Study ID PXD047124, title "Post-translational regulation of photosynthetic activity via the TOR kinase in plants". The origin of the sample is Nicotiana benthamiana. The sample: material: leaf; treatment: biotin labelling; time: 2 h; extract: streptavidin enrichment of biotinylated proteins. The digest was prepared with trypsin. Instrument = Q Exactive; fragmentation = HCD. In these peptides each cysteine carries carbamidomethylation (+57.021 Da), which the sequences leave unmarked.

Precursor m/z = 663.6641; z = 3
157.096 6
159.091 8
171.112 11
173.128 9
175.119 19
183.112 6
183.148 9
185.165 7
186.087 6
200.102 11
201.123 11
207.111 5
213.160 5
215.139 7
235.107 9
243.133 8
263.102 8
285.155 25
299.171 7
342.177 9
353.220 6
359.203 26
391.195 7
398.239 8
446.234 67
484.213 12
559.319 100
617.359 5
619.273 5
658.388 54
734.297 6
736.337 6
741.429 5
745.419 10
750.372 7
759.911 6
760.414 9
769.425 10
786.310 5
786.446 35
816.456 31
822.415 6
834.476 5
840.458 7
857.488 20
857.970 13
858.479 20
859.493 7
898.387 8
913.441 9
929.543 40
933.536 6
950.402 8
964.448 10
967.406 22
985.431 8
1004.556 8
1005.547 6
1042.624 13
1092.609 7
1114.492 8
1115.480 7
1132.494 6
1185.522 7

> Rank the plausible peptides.
LGTDSYNFSFAQVLSPSR (confidence 99%)

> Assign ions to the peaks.
b2 171.112; internal LS-CO 173.128; y1 175.119; internal LS-H2O 183.112; internal VL-CO 185.165; internal AQ 200.102; internal LS 201.123; internal FS-CO 207.111; internal VL 213.160; internal FS 235.107; internal AQV 299.171; y3-NH3 342.177; y3 359.203; y4 446.234; y5 559.319; b6-H2O 619.273; y6 658.388; b7-NH3 734.297; y7-NH3 769.425; y7 786.446; y8-NH3 840.458; y8 857.488; b8 898.387; b9-H2O 967.406; b9 985.431; y9 1004.556; b10-H2O 1114.492; b10-NH3 1115.480; b10 1132.494; b11-H2O 1185.522
Looks chimeric with: VGQIIAQLLSER, charge 2, m/z 663.89; its peaks: b2 157.096; b3 285.155; y3 391.195; b4 398.239; y5 617.359; y6 745.419; y7 816.456; y8 929.543; y9 1042.624